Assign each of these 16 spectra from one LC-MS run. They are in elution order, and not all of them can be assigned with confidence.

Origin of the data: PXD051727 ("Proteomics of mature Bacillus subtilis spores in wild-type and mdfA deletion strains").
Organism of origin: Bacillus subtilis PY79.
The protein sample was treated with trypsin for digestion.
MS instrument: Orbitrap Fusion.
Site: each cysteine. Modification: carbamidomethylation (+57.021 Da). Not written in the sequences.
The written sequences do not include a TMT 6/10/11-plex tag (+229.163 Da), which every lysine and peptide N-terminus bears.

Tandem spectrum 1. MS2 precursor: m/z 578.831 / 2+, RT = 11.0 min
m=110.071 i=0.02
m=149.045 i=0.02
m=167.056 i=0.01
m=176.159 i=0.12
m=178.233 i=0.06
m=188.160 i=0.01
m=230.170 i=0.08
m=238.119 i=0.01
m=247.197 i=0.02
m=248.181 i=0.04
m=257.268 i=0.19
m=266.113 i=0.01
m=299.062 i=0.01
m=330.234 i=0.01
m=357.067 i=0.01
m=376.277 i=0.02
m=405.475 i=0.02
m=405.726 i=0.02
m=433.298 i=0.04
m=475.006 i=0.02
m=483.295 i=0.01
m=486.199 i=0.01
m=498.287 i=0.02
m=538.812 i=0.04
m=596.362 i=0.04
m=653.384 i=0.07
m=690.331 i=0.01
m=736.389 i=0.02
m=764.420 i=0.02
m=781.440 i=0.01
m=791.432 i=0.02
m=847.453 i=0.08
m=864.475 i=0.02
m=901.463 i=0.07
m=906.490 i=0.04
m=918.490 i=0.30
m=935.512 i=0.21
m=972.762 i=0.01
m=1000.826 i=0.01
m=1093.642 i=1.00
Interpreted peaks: no ion series assigned
Peptide call: no confident match
Observed mass: 1155.647 Da

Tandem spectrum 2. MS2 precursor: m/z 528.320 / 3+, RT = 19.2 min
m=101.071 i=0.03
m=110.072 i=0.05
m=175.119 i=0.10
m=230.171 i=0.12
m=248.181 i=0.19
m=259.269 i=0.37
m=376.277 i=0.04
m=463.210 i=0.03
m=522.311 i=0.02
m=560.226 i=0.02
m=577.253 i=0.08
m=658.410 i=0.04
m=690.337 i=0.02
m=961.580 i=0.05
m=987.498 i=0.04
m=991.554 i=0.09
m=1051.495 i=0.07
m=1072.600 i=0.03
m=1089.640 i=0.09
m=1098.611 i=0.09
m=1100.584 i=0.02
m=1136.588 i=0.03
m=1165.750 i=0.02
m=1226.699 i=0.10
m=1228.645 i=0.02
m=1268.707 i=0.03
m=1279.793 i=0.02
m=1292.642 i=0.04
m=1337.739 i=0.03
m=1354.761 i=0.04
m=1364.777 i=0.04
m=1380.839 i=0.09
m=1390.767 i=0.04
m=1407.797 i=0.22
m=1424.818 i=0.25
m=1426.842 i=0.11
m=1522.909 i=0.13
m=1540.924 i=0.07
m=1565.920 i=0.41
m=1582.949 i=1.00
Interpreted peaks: 175.119 is y(1) +R | 1098.611 is y(7) | 1165.750 is b(6) | 1279.793 is b(7) +N | 522.311 is precursor-18^3+ | 1582.949 is precursor | 230.171 is tag ion
Peptide call: VRPPKENER, leaning, 65% / other, doubtful, 35%
Observed mass: 1581.938 Da

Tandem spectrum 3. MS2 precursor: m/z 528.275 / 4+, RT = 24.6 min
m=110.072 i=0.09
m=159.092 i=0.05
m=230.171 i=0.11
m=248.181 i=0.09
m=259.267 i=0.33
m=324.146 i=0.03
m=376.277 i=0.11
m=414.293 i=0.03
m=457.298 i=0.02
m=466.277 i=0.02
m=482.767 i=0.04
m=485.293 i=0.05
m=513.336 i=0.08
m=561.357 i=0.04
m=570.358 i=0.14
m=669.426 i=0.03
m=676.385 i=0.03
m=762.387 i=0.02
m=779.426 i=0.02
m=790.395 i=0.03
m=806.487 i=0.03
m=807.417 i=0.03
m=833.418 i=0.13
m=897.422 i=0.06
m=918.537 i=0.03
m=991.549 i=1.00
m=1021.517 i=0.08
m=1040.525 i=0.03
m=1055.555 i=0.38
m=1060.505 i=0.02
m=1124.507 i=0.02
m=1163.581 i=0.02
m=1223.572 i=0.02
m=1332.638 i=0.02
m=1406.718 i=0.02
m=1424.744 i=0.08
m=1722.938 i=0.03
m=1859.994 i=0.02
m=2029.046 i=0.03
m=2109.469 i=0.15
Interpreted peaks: 376.277 is y(1) +K | 513.336 is y(2) +H | 570.358 is y(3) +G | 669.426 is y(4) +V | 806.487 is y(5) +H | 1124.507 is b(7)-17 | 110.072 is Imm-H | 159.092 is Imm-W | 230.171 is tag ion
Peptide call: WHESM[Oxidation]PQYHVGHK, leaning, 80% / other, doubtful, 20%
Observed mass: 2109.071 Da
Probable co-eluting peptide: RYEEVDGQK [z=3] - 561.357 is y(3) | 676.385 is y(4) | 807.417 is b(4) | 1021.517 is b(6)

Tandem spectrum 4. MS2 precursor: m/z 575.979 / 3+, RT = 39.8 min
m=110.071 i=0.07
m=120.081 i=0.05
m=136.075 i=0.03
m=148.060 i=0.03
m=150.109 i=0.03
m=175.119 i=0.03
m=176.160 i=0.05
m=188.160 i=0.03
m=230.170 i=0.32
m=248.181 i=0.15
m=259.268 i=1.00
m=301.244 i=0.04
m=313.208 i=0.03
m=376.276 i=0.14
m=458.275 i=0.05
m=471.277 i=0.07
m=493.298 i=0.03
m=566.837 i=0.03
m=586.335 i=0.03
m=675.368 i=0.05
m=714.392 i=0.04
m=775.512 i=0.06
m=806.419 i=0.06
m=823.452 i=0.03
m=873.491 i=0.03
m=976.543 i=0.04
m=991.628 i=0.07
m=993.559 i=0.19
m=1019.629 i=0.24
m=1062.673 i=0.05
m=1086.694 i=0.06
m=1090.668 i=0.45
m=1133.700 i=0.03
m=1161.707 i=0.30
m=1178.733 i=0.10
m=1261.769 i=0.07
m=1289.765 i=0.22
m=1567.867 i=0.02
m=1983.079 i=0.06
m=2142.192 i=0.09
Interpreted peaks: no ion series assigned
Peptide call: no peptide assigned
Observed mass: 1724.915 Da

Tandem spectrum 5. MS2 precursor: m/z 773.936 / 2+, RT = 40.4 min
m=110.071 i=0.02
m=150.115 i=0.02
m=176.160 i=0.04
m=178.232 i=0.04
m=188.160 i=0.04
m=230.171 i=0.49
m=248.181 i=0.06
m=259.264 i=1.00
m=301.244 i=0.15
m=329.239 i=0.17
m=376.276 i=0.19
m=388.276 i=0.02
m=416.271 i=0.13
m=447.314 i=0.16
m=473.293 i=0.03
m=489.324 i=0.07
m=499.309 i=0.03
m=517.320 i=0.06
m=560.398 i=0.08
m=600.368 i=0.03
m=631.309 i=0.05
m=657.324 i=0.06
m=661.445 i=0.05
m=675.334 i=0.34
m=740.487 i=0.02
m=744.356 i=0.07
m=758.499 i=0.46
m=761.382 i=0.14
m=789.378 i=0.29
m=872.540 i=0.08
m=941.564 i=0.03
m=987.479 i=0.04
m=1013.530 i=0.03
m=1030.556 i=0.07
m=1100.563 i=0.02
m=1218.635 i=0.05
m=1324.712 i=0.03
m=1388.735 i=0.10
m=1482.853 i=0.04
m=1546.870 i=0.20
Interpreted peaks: 376.276 is y(1) +K | 447.314 is y(2) +A | 560.398 is y(3) +L | 661.445 is y(4) +T | 758.499 is y(5) +P | 789.378 is b(5) | 987.479 is b(7) +PT | 1100.563 is b(8) +L | 740.487 is y(5)-18 | 761.382 is a(5) | 1546.870 is precursor | 230.171 is tag ion
Peptide call: MQENGPTLAK, tentative, 40% / MQENGTPLAK, doubtful, 5% / MQEGNTPLAK, doubtful, 5% / other, tentative, 50%
These differ by one swap of neighbours.
Observed mass: 1545.857 Da

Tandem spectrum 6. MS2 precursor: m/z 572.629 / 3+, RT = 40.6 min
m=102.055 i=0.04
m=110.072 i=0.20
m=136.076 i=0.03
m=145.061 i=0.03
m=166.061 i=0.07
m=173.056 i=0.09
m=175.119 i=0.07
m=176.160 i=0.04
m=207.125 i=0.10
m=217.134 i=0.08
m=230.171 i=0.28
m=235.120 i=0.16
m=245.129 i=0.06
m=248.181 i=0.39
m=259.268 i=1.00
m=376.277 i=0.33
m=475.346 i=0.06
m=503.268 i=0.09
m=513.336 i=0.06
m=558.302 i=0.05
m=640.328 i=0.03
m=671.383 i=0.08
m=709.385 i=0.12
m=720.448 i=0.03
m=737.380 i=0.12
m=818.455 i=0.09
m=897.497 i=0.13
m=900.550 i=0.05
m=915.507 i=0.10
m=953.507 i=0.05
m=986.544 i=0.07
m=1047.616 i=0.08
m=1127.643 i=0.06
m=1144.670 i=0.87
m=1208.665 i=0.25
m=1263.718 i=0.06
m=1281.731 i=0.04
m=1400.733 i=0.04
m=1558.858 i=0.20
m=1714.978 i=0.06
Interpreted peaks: no ion series assigned
Peptide call: unknown
Observed mass: 1714.865 Da

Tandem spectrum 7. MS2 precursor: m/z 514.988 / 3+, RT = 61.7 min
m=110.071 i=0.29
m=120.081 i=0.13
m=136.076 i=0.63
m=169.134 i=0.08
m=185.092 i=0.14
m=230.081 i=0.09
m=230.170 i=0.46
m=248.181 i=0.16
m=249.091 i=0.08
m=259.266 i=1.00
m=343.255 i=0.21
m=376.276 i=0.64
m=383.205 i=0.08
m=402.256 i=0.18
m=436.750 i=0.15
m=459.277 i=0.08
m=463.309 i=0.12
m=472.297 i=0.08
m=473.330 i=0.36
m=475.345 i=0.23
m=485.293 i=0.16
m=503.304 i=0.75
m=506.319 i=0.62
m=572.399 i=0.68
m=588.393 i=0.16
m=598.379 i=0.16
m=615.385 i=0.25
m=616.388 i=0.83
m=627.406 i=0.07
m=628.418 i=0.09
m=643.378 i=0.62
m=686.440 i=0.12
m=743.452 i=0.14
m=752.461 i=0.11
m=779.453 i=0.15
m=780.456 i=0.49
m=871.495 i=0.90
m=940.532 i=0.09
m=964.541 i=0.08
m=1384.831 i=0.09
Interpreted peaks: no ion series assigned
Peptide call: unidentified
Observed mass: 1541.942 Da

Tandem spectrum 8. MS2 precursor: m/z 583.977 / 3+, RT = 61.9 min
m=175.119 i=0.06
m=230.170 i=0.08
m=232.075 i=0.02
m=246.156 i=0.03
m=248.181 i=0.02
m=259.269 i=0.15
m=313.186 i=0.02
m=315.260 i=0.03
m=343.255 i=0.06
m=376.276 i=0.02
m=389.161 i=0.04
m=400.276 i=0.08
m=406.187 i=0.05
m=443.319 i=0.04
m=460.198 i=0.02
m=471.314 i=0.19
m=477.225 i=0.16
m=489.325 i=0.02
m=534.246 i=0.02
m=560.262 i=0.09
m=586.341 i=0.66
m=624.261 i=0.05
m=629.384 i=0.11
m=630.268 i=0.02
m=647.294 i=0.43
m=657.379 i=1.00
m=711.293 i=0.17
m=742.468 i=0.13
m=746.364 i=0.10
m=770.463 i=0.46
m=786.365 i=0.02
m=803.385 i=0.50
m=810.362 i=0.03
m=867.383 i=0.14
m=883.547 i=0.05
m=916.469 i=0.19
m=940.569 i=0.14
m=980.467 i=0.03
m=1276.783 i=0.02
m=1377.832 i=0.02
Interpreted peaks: no ion series assigned
Peptide call: no confident match
Observed mass: 1748.909 Da

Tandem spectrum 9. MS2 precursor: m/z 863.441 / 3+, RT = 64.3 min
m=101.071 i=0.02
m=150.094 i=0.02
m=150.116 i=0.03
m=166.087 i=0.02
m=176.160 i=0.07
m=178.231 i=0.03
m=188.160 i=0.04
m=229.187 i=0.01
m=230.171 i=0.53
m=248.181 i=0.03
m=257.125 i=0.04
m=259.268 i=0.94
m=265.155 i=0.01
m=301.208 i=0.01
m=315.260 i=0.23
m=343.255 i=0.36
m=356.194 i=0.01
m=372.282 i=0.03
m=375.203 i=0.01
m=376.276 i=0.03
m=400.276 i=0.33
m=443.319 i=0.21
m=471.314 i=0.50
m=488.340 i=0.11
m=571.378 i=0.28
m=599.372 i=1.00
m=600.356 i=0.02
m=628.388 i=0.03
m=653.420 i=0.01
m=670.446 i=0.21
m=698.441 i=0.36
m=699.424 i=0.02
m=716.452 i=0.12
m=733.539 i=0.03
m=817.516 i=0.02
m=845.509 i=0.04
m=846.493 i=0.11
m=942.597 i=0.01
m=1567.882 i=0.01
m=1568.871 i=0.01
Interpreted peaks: no ion series assigned
Peptide call: no peptide assigned
Observed mass: 2587.301 Da

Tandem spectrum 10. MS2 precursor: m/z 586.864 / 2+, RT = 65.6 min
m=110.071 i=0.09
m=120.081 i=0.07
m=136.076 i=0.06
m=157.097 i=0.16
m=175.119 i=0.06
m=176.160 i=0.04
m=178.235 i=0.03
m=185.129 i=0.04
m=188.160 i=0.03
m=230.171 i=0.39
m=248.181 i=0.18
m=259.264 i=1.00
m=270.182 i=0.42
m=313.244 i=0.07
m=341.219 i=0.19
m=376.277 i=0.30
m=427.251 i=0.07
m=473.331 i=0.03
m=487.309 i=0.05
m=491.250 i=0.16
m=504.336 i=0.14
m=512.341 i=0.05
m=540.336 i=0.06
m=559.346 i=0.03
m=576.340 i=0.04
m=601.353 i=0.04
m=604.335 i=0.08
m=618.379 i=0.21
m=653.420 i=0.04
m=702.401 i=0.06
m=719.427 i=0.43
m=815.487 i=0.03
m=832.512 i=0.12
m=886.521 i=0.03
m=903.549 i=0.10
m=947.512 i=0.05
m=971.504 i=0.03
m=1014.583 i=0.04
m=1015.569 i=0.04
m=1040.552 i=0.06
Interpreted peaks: no ion series assigned
Peptide call: no confident match
Observed mass: 1171.713 Da

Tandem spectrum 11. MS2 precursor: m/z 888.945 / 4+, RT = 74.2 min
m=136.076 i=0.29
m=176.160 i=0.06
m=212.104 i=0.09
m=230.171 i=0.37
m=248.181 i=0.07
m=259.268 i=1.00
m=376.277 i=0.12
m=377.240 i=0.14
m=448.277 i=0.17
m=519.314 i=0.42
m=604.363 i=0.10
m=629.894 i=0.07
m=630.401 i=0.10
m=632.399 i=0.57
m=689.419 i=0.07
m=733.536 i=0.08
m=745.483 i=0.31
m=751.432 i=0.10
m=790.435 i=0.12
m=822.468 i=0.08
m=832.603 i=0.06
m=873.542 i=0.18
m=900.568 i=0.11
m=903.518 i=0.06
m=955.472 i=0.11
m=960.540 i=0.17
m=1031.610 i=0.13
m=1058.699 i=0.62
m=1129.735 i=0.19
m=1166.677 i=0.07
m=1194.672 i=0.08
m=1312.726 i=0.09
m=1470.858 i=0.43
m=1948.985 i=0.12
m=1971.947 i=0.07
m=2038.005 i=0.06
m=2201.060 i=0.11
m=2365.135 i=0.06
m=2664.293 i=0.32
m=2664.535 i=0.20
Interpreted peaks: no ion series assigned
Peptide call: unidentified
Observed mass: 3551.751 Da

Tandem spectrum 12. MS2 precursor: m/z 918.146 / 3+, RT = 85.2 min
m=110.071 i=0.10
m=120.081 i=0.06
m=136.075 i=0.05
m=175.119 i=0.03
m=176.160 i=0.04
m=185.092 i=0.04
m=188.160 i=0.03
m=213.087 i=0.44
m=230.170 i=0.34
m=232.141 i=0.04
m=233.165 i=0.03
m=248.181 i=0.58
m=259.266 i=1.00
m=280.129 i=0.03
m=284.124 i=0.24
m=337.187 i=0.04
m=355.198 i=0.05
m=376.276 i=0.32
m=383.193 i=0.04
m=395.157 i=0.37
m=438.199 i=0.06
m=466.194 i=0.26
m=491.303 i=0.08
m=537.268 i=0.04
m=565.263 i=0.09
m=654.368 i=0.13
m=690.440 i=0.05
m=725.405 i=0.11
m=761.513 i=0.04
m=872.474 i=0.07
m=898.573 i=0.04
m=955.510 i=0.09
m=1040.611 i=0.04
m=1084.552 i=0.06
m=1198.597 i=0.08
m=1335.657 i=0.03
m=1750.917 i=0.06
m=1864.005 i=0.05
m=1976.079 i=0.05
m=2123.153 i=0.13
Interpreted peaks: no ion series assigned
Peptide call: no reliable match
Observed mass: 2751.416 Da

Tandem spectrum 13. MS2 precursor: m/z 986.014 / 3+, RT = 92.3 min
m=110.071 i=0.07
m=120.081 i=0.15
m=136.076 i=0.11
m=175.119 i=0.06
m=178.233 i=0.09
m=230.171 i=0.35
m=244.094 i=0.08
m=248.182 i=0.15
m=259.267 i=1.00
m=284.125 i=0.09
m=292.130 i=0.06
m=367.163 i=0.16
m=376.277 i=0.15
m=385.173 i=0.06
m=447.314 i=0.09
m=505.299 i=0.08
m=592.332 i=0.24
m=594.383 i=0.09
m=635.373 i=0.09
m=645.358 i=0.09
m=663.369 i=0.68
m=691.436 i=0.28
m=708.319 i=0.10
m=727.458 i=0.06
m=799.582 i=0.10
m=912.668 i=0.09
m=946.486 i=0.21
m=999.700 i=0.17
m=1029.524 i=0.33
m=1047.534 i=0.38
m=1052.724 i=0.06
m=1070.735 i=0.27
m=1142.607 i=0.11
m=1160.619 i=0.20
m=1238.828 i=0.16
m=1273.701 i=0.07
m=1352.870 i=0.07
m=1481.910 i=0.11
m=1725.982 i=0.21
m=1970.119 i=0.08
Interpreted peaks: no ion series assigned
Peptide call: no confident match
Observed mass: 2955.020 Da

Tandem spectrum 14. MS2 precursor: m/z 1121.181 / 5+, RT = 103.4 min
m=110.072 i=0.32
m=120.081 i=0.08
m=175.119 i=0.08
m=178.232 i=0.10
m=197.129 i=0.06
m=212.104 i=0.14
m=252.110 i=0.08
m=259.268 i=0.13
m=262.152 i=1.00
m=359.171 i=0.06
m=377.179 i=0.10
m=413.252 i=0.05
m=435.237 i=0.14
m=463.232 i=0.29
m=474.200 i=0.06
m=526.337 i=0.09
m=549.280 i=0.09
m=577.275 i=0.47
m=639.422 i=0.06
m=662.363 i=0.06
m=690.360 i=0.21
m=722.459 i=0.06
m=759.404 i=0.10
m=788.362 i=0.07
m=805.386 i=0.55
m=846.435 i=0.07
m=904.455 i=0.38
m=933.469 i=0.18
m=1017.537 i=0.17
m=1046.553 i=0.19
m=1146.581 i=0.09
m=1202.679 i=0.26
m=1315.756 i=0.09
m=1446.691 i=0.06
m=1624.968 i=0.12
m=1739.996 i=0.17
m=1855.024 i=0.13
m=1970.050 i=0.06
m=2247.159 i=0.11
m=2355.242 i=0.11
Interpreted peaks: no ion series assigned
Peptide call: unassigned
Observed mass: 5600.869 Da

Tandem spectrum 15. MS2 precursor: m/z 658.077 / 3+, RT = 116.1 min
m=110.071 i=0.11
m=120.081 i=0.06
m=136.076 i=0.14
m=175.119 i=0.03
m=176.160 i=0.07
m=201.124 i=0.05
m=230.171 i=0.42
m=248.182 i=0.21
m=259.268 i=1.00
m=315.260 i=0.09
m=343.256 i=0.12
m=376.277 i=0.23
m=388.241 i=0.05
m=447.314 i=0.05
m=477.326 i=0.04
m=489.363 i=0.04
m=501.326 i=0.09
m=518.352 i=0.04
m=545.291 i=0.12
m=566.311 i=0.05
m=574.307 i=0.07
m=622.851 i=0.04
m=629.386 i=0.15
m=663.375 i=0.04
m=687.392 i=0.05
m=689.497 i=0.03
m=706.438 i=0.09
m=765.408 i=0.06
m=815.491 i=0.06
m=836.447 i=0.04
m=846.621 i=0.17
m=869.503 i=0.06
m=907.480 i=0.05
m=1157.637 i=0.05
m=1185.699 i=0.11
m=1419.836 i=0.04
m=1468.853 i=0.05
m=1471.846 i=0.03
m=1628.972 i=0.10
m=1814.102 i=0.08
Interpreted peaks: no ion series assigned
Peptide call: no reliable match
Observed mass: 1971.209 Da

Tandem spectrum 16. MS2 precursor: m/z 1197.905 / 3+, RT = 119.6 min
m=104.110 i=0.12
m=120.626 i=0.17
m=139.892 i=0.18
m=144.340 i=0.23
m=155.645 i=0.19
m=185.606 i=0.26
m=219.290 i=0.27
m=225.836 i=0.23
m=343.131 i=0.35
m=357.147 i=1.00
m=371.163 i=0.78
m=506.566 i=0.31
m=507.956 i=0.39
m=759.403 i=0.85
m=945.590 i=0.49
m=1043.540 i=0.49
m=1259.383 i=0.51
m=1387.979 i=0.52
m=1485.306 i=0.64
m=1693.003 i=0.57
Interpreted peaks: no ion series assigned
Peptide call: unassigned
Observed mass: 3590.693 Da